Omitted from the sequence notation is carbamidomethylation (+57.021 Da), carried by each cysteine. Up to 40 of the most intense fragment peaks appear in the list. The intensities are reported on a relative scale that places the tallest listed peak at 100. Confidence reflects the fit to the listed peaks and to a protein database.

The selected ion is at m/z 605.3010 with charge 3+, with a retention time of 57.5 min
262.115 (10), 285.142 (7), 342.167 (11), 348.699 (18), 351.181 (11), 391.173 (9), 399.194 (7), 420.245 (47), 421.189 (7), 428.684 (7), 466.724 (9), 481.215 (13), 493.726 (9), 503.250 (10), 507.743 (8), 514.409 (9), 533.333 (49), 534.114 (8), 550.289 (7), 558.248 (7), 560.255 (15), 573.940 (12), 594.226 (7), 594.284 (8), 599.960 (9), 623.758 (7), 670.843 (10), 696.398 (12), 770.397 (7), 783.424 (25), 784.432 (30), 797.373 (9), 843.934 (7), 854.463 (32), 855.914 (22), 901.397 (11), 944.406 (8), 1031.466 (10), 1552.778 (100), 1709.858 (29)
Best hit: NFNVHAGGYASYLVSSK, 0.99
Molecular formula: C82H120N22O25; Precursor error: +0.9 ppm; Bond coverage: 8 of 16; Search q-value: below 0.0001; Protein match: Outer membrane protein beta-barrel domain-containing protein (Fjoh_2314, A5FHH3); Taxon: Flavobacterium johnsoniae; Residues the ladder does not order: N1-F2, N3-A6, V14-K17
Fragment assignments: 420.245: y4 | 533.333: y5 | 696.398: y6 | 348.699: y6^2 | 783.424: y7 | 854.463: y8 | 1552.778: y15 | 262.115: b2 | 342.167: b6^2 | 797.373: b8 | 399.194: b8^2 | 1031.466: b10 | 594.284: b5-18

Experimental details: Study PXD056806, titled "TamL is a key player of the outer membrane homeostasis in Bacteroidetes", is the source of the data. The sample analysed here came from Flavobacterium johnsoniae. Sample conditions: medium: CYE medium. Protein digestion was performed with trypsin. The instrument used was timsTOF Pro.